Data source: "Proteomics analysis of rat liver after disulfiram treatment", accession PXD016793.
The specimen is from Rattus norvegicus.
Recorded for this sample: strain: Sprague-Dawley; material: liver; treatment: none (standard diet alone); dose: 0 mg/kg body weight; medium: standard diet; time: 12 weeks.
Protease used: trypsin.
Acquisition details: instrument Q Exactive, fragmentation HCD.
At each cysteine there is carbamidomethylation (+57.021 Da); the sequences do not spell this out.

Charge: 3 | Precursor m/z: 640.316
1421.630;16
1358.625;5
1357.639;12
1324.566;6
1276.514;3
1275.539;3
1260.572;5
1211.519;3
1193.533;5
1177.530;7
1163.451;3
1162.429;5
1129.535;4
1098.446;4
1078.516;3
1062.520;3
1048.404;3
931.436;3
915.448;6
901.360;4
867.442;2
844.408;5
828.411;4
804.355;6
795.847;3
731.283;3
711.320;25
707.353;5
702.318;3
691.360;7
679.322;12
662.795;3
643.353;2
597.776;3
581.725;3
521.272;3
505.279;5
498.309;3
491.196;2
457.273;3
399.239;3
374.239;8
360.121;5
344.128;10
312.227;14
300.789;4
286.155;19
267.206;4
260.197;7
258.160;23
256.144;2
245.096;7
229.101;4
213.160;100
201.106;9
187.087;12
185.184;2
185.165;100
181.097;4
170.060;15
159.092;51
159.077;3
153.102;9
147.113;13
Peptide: VLVWPM(ox)DFSHWMNIK
Conf.: fair
Close rivals: VLVWPMDFSHWM(ox)NIK - speculative
Same sequence; the site is what is uncertain.
Measured neutral mass: 1917.926 Da
Peaks accounted for for the first candidate:
147.113: y1
260.197: y2
374.239: y3
505.279: y4
691.360: y5
828.411: y6
915.448: y7
1062.520: y8
662.795: y10²⁺
1421.630: y11
711.320: y11²⁺
804.355: y12²⁺
213.160: b2
312.227: b3
498.309: b4
1357.639: y11-CH4SO
679.322: y11-CH4SO²⁺
702.318: y11-H2O²⁺
795.847: y12-NH3²⁺
185.165: a2
245.096: internal PM(ox)
258.160: internal VW-CO
286.155: internal VW
360.121: internal PM(ox)D
399.239: internal LVW
731.283: internal PM(ox)DFSH
159.092: imm W